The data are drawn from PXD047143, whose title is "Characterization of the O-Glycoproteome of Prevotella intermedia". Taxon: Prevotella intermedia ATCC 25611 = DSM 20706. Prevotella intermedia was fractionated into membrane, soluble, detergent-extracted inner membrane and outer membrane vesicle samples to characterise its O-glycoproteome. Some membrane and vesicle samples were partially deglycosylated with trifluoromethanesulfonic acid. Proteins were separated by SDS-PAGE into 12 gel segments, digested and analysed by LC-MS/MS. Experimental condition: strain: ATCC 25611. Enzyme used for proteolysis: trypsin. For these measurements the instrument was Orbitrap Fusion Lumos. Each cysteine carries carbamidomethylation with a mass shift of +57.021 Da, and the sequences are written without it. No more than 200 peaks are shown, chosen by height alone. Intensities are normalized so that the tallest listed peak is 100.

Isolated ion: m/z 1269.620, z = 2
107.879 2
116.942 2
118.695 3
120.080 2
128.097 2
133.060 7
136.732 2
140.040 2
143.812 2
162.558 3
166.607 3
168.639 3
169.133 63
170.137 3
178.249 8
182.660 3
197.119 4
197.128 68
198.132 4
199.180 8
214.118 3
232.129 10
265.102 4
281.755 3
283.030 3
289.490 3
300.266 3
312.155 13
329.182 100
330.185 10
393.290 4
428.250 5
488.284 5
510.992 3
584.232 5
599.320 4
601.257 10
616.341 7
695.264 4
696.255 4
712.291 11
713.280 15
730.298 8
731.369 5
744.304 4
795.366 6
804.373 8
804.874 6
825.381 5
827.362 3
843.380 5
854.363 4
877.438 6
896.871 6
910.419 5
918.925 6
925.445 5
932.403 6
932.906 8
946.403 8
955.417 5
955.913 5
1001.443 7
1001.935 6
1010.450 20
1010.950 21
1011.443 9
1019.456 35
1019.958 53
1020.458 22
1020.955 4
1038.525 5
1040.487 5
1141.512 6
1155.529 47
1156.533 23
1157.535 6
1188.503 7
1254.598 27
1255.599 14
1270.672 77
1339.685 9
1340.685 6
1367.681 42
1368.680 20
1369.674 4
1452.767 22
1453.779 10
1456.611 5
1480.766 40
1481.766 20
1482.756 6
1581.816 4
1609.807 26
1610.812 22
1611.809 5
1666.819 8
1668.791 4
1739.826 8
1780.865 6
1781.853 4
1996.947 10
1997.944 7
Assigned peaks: y1 +N = 133.060, y2 +V = 232.129, y3 +P = 329.182, y4 +V = 428.250, b7 = 877.438, b9 +YD = 1155.529, b10 +V = 1254.598, b11 +L = 1367.681, b12 +I = 1480.766, b13 +E = 1609.807, b14 +G = 1666.819, b15 +N = 1780.865, b17 +TD = 1996.947, y2-H2O = 214.118, y3-NH3 = 312.155, a2 = 199.180, a11 = 1339.685, a12 = 1452.767, a13 = 1581.816, y3 iso1 = 330.185, b9 iso1 = 1156.533, b9 iso2 = 1157.535, b10 iso1 = 1255.599, a11 iso1 = 1340.685, b11 iso1 = 1368.680, b11 iso2 = 1369.674, a12 iso1 = 1453.779, b12 iso1 = 1481.766, b13 iso1 = 1610.812, b13 iso2 = 1611.809, b17 iso1 = 1997.944
Proposed sequence: IITDYRDYDVLIEGNTDNVPVN
Confidence: 99%
Modifications: none
Bonds covered: 13 of 21
Measured neutral mass: 2537.225 Da
Residues whose order the peaks leave open: I1-D7, Y8-D9, T16-D17